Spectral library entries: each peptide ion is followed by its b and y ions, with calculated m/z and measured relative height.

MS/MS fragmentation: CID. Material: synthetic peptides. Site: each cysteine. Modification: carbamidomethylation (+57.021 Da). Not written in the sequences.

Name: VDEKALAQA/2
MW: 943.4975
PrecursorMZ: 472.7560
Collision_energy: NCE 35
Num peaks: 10
218.114 393 y2
272.142 311 b5^2+
289.151 868 y3
328.684 16 b6^2+
402.235 213 y4
428.232 999 b8^2+
543.277 82 b5
656.361 410 b6
727.398 246 b7
855.457 16 b8

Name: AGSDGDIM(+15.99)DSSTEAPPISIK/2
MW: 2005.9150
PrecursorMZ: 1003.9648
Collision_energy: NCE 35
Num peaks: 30
347.229 70 y3
503.173 20 b6
557.366 50 y5
616.257 30 b7
654.419 999 y6
725.456 230 y7
763.293 20 b8
838.906 30 y16^2+
854.498 60 y8
878.320 70 b9
896.419 10 y17^2+
939.935 20 y18^2+
955.546 80 y9
965.352 30 b10
968.446 20 y19^2+
1042.578 110 y10
1052.384 20 b11
1129.610 130 y11
1153.431 20 b12
1244.637 140 y12
1282.474 90 b13
1353.511 470 b14
1391.672 180 y13
1450.564 20 b15
1504.756 60 y14
1619.783 20 y15
1660.701 120 b17
1676.805 20 y16
1747.733 20 b18
1860.817 20 b19

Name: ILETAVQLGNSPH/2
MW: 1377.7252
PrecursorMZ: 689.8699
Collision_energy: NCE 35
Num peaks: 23
227.175 59 b2
253.130 118 y2
340.162 294 y3
356.218 78 b3
454.204 294 y4
457.266 59 b4
511.226 999 y5
512.265 176 y10^2+
528.303 333 b5
576.786 274 y11^2+
624.310 548 y6
627.371 431 b6
633.328 39 y12^2+
752.369 548 y7
755.430 313 b7
851.437 823 y8
868.514 685 b8
922.474 157 y9
925.535 353 b9
1023.522 255 y10
1039.578 685 b10
1126.610 215 b11
1152.564 176 y11

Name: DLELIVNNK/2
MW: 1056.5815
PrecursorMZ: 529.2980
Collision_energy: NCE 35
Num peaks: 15
229.118 240 b2
261.156 60 y2
358.161 430 b3
375.199 529 y3
415.243 130 y7^2+
471.245 599 b4
471.785 120 y8^2+
474.267 999 y4
584.329 689 b5
587.351 649 y5
683.397 450 b6
700.435 519 y6
797.440 50 b7
829.478 370 y7
911.483 30 b8

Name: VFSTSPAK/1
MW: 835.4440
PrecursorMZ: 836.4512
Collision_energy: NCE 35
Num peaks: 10
247.144 10 b2
315.203 999 y3
334.176 40 b3
402.235 260 y4
503.282 190 y5
522.256 50 b5
590.314 470 y6
619.309 20 b6
690.346 50 b7
737.383 130 y7

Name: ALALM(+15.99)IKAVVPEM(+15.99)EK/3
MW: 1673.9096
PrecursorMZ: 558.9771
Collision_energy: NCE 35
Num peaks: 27
185.128 30 b2
256.166 10 b3
325.147 300 y5^2+
374.681 90 y6^2+
379.236 30 b7^2+
414.754 50 b8^2+
424.215 20 y7^2+
459.734 20 y8^2+
464.288 380 b9^2+
513.823 889 b10^2+
516.285 30 b5
523.781 10 y9^2+
552.233 20 y4
580.323 10 y10^2+
629.369 90 b6
649.286 999 y5
653.841 40 y11^2+
710.383 110 y12^2+
745.901 879 y13^2+
748.355 200 y6
757.464 30 b7
802.444 30 y14^2+
828.501 110 b8
847.423 20 y7
918.460 30 y8
927.570 230 b9
1026.638 100 b10

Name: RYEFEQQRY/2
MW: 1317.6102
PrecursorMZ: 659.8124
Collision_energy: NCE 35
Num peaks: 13
320.172 111 b2
362.175 55 y5^2+
449.214 555 b3
466.241 55 y3
594.299 666 y4
596.283 333 b4
723.342 55 y5
725.325 999 b5
853.384 444 b6
870.410 555 y6
981.442 389 b7
999.453 333 y7
1162.516 278 y8